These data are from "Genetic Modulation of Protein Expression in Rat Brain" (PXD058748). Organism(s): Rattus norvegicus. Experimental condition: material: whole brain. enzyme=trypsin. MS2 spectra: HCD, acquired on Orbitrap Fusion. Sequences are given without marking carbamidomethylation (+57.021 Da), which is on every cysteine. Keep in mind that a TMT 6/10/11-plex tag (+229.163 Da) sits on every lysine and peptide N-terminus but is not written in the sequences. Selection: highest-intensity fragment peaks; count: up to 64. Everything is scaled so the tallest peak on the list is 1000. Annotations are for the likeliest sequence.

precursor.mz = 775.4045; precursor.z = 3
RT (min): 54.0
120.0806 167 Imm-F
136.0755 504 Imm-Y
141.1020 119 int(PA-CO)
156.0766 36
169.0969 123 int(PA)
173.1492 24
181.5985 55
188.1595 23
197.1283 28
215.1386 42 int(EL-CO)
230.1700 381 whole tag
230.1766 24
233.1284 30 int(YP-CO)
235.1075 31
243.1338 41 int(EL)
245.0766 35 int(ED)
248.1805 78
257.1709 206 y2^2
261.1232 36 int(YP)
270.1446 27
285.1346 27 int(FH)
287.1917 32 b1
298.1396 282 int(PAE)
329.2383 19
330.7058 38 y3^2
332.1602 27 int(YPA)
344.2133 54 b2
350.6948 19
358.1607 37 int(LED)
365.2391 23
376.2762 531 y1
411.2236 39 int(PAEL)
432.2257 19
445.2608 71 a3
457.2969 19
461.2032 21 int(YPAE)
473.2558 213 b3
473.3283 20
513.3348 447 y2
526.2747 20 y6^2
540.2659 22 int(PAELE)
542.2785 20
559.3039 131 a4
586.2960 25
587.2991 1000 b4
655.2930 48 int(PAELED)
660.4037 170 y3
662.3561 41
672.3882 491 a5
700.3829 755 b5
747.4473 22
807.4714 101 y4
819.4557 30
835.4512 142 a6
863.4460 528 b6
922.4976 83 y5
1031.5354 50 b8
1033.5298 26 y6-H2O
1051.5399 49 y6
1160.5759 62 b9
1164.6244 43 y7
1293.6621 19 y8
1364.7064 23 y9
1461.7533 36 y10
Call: GGENIYPAELEDFFHK (firm, 99%)
Theoretical neutral mass: 2323.1890 Da; Cleavages seen: 15 of 15; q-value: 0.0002; Residues the ladder does not order: none